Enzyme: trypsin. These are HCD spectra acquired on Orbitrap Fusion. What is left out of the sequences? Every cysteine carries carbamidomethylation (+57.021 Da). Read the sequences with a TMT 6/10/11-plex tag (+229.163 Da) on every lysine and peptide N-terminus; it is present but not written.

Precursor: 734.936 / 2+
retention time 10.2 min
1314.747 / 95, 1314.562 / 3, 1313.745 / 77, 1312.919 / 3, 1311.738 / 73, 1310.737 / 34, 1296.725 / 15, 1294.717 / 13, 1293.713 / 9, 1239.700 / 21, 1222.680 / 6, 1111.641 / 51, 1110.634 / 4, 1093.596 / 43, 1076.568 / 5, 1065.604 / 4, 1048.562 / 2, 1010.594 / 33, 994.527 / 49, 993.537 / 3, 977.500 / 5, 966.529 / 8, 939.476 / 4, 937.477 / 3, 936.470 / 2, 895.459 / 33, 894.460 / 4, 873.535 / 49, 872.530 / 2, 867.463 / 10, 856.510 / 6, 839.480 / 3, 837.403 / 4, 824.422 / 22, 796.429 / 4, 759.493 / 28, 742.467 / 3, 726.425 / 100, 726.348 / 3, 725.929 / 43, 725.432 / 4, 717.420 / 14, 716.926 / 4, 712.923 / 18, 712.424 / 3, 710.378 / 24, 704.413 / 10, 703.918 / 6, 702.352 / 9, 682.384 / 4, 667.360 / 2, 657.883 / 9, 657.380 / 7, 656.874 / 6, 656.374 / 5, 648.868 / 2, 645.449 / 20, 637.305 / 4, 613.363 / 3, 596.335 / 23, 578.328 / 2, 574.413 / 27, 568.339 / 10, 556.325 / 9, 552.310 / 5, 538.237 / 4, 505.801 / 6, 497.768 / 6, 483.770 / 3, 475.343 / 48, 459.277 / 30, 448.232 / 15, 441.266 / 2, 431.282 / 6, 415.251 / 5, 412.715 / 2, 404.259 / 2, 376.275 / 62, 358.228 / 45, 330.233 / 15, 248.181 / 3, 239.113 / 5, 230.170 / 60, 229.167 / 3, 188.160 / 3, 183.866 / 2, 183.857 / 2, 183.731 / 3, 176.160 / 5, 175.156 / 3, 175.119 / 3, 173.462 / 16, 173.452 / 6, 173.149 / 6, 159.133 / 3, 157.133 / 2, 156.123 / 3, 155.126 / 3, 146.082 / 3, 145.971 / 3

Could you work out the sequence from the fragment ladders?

Precursor (2+) at m/z 734.936: neutral mass 1467.857 Da.

y ladder from the C-terminus, baseline water + proton = 19.018:
y1 376.275: +357.257 = K(+229.16)
y2 475.343: +99.068 = V
y3 574.413: +99.070 = V
y4 645.449: +71.036 = A
y5 759.493: +114.044 = N
y6 873.535: +114.042 = N
y7 1010.594: +137.059 = H
y8 1111.641: +101.047 = T
How far from the last y ion to MH+? 357.22 = Q with the terminal +229.16

Stepping through the b ions from the N-terminus, beginning from a proton (1.007):
b1 358.228: +357.221 = Q with the terminal +229.16
b2 459.277: +101.049 = T
b3 596.335: +137.058 = H
b4 710.378: +114.043 = N
b5 824.422: +114.044 = N
b6 895.459: +71.037 = A
b7 994.527: +99.068 = V
b8 1093.596: +99.069 = V
Going from the last b ion to the whole peptide (MH+ minus water): 357.26 = K(+229.16)

QTHNNAVVK is the matched peptide, and its calculated mass is 1467.856 Da.

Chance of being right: 0.99
Fragment matches: 230.17 intact tag, 239.11 internal TH, 330.23 a1, 358.23 b1, 376.28 y1, 412.72 b5^2, 431.28 a2, 441.27 b2-18, 448.23 b6^2, 459.28 b2, 475.34 y2, 497.77 b7^2, 505.80 y7^2, 556.33 y8^2, 568.34 a3, 574.41 y3, 578.33 b3-18, 596.34 b3, 645.45 y4, 682.38 a4, 710.38 b4, 725.93 precursor-18^2, 726.43 precursor-17^2, 742.47 y5-17, 759.49 y5, 796.43 a5, 824.42 b5, 856.51 y6-17, 867.46 a6, 873.54 y6, 895.46 b6, 966.53 a7, 977.50 b7-17, 994.53 b7, 1010.59 y7, 1065.60 a8, 1076.57 b8-17, 1093.60 b8, 1111.64 y8